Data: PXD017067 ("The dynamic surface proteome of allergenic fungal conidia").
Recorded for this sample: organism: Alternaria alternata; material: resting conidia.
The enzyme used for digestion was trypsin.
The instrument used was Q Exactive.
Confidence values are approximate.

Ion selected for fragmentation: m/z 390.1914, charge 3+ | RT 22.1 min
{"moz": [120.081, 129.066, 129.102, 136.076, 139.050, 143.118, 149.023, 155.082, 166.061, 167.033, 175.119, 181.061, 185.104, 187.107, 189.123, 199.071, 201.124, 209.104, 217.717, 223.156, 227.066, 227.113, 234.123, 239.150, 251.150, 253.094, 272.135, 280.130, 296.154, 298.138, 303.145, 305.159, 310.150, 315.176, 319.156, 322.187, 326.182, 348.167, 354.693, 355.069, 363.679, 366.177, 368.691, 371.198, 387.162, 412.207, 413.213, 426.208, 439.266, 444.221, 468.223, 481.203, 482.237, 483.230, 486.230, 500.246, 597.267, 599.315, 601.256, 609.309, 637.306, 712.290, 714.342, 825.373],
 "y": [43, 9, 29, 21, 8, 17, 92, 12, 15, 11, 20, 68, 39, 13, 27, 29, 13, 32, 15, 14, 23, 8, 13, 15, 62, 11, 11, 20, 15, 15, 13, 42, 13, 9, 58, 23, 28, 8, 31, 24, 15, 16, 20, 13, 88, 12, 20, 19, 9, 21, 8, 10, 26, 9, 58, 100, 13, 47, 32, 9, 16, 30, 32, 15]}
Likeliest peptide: EDVRDDLHAV (0.99)
Modifications: none; Precursor error: +0.3 ppm; Intensity explained: 18%; Neutral mass: 1167.552 Da; Cleavage: one end was not made by the enzyme; Order taken from the database: E1-V3, A9-V10
Fragment assignments: y2 (189.12), y3 (326.18), y4 (439.27), y7 2+ (413.21), b4 (500.25), b2-H2O (227.07), b4-H2O (482.24), b5-H2O (597.27), b6-H2O (712.29), b7-H2O (825.37)